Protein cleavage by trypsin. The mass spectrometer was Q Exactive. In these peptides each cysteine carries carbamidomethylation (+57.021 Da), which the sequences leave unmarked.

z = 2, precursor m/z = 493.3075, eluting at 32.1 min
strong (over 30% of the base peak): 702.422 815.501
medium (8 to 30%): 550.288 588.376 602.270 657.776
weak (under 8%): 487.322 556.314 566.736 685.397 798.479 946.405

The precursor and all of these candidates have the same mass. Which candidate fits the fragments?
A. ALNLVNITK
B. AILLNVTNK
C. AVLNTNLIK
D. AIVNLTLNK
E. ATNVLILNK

C.

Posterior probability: 99%
Interpreted peaks:
487.32 y4
588.38 y5
702.42 y6
815.50 y7
685.40 y6-NH3
798.48 y7-NH3